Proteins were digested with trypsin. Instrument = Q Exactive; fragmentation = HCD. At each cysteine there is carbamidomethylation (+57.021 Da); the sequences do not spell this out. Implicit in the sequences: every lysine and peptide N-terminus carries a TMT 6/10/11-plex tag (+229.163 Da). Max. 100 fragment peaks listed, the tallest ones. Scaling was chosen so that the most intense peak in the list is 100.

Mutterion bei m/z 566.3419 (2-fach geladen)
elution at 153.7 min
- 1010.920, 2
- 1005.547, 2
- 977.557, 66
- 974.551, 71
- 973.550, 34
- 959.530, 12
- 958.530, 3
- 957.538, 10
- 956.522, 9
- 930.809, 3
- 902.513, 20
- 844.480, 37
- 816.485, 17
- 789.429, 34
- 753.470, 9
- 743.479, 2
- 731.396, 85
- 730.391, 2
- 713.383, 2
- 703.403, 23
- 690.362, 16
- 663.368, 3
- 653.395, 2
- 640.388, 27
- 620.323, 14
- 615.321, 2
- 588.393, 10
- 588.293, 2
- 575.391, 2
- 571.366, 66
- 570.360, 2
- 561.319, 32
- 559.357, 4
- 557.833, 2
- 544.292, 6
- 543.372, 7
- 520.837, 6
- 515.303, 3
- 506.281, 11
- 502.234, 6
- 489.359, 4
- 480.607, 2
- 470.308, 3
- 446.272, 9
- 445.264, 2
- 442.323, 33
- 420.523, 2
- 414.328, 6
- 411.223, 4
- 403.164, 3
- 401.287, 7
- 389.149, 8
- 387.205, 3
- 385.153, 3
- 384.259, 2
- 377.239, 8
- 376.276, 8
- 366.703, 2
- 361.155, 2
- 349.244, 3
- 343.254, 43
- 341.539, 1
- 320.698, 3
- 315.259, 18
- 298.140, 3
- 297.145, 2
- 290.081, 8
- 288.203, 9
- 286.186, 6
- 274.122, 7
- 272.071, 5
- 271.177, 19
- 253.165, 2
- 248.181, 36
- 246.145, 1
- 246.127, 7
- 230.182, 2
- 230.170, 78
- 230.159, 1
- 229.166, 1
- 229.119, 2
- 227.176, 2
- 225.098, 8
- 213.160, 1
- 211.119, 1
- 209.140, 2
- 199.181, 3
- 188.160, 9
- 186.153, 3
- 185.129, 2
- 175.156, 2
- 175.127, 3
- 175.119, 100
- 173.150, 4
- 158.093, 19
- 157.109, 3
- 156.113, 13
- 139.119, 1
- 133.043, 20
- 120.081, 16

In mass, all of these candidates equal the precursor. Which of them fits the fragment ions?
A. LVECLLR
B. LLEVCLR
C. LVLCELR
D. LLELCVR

Candidate A.

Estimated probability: 99%
Fragment ions: 175.12 [y1+], 288.20 [y2+], 401.29 [y3+], 561.32 [y4+], 690.36 [y5+], 789.43 [y6+], 343.25 [b1+], 442.32 [b2+], 571.37 [b3+], 731.40 [b4+], 844.48 [b5+], 157.11 [y1-H2O+], 158.09 [y1-NH3+], 271.18 [y2-NH3+], 384.26 [y3-NH3+], 544.29 [y4-NH3+], 713.38 [b4-H2O+], 315.26 [a1+], 414.33 [a2+], 543.37 [a3+], 703.40 [a4+], 816.49 [a5+], 557.83 [parent-NH3++], 199.18 [LL-CO internal], 227.18 [LL internal], 229.12 [VE internal], 246.13 [CL-CO internal], 272.07 [EC-H2O internal], 274.12 [CL internal], 290.08 [EC internal], 385.15 [ECL-H2O internal], 387.21 [CLL internal], 389.15 [VEC internal], 403.16 [ECL internal], 502.23 [VECL internal], 133.04 [imm(C(cam))], 230.17 [cleaved tag]